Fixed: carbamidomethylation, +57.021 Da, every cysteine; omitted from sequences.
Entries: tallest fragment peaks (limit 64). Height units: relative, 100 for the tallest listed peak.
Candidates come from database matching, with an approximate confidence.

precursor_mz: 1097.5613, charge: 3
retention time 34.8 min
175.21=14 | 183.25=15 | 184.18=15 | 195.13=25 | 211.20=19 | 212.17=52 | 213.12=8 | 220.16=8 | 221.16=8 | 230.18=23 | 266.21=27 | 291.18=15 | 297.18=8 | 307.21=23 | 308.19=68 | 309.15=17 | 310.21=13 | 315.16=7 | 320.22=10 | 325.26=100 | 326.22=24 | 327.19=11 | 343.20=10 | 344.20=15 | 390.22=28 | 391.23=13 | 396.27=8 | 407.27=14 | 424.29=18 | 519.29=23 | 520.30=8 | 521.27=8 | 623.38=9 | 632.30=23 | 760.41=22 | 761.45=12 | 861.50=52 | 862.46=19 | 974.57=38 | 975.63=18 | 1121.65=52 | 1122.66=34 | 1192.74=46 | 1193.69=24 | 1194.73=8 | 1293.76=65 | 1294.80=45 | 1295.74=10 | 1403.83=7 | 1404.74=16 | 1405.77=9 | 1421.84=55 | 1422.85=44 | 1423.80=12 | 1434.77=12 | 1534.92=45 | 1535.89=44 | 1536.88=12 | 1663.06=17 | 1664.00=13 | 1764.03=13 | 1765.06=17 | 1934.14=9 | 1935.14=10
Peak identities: 175.21 -> y1, 390.22 -> y3, 519.29 -> y4, 632.30 -> y5, 760.41 -> y6, 861.50 -> y7, 974.57 -> y8, 1121.65 -> y9, 1192.74 -> y10, 1293.76 -> y11, 1421.84 -> y12, 1534.92 -> y13, 1663.06 -> y14, 1764.03 -> y15, 1934.14 -> y17, 212.17 -> b2, 325.26 -> b3, 424.29 -> b4, 1403.83 -> y12-18, 1404.74 -> y12-17, 195.13 -> b2-17, 307.21 -> b3-18, 308.19 -> b3-17, 407.27 -> b4-17, 521.27 -> b5-17, 184.18 -> a2, 297.18 -> a3, 396.27 -> a4, 761.45 -> y6+i, 862.46 -> y7+i, 975.63 -> y8+i, 1122.66 -> y9+i, 1193.69 -> y10+i, 1294.80 -> y11+i, 1405.77 -> y12-17+i, 1422.85 -> y12+i, 1535.89 -> y13+i, 1664.00 -> y14+i, 1765.06 -> y15+i, 1935.14 -> y17+i
Peptide matches:
* NPLVNNDFENAEGLTKLQTAFLTQIESQR 0.99
Modifications: none | Monoisotopic mass: 3289.6579 Da | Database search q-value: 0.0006 | Organism: Chlamydomonas reinhardtii | Observed mass: 3289.662 Da

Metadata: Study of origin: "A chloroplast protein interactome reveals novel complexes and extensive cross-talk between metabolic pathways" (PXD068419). organism=Chlamydomonas reinhardtii. Sample details: material: cells; genotype: expressing Venus-3xFLAG-tagged chloroplast protein; treatment: anti-FLAG affinity purification; medium: TP medium, air bubbling, 150 umol photons m-2 s-1 light; extract: FLAG pull-down eluate, in-gel tryptic digest. The digestion used trypsin. Instrument used: Orbitrap Fusion Lumos. Low-resolution MS/MS; allow 0.5 m/z on fragment masses.